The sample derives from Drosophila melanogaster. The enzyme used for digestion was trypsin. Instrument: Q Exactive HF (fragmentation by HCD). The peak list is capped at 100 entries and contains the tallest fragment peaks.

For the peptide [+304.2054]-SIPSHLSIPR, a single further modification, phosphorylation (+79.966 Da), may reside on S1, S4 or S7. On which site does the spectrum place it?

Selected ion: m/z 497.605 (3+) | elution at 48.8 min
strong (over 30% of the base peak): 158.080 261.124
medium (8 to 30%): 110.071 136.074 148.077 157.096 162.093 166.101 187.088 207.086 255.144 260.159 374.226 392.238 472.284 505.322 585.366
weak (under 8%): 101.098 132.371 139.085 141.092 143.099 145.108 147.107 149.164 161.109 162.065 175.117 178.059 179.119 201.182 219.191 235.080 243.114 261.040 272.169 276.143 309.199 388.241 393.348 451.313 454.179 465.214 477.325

Site: S4. Peptide: [+304.2054]-SIPS[+79.9663]HLSIPR. The ion evidence from b1 at 392.238 and b2 at 505.322 matches a modified S4 and not a modification on S1. The ion evidence from y4 at 472.284 and y5 at 585.366 matches a modified S4 and not a modification on S7.

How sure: 99%
Peak annotations:
110.071  imm(H)
175.117  y1
255.144  y2-NH3
272.169  y2
392.238  b1
472.284  y4
477.325  a2
505.322  b2
585.366  y5